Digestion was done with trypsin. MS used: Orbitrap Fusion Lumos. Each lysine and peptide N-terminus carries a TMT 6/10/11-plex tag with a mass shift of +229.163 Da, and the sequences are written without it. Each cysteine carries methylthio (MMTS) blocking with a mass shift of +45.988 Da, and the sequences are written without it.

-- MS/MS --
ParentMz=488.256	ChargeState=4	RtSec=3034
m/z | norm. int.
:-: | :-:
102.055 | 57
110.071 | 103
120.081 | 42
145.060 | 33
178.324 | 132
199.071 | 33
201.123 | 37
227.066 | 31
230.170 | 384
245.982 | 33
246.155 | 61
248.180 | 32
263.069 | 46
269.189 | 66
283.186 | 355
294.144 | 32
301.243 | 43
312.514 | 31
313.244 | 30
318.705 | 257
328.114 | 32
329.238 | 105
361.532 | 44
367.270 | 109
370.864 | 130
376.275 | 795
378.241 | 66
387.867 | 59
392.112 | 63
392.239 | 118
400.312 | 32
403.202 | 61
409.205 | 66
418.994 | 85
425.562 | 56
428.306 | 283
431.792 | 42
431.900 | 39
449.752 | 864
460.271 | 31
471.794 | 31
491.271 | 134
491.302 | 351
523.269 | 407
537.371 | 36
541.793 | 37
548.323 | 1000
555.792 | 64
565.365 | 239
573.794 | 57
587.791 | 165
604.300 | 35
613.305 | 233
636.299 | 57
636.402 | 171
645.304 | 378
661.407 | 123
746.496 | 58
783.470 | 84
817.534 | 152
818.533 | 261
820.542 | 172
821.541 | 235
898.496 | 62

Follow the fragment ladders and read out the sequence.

The precursor ion at m/z 488.256 carries charge 4+, so its neutral mass is 1948.995 Da.

y ladder from the C-terminus, baseline water + proton = 19.018:
y1 376.275: +357.257 = K(+229.16)
y2 491.302: +115.027 = D
y3 548.323: +57.021 = G
y4 661.407: +113.084 = L/I
Intact peptide (MH+) less the final y ion: 1288.60 = unidentified residues

Series: b; read from: N-terminus; start: a proton (1.007):
b1 329.238: +328.231 = V with the terminal +229.16
b2 428.306: +99.068 = V
b3 565.365: +137.059 = H
b4 636.402: +71.037 = A
b5 783.470: +147.068 = F
b6 898.496: +115.026 = D

Across the two ladders, b 898.496 to the complement of y 661.407: 391.11 = unidentified residues

Result: VVHAFD<391.11>LGDK, incomplete where a mass is shown. I and L are not distinguished.

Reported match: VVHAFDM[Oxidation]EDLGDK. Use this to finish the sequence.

M[Oxidation]ED weighs 391.105, for the gap of 391.11.
Calculated mass 1948.997 Da; observed 1948.995 Da.

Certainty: very strong
Interpreted peaks: imm E 102.06; imm H 110.07; imm F 120.08; tag ion 230.17; y2²⁺ 246.16; int. DM[Oxidation] 263.07; b3²⁺ 283.19; a1 301.24; b4²⁺ 318.71; b1 329.24; y1 376.28; int. DM[Oxidation]E 392.11; b5²⁺ 392.24; a2 400.31; b2 428.31; b6²⁺ 449.75; y2 491.30; b7²⁺ 523.27; a3 537.37; y3 548.32; b3 565.37; b8²⁺ 587.79; b9-H2O²⁺ 636.30; b4 636.40; b9²⁺ 645.30; y4 661.41; b5 783.47; b6 898.50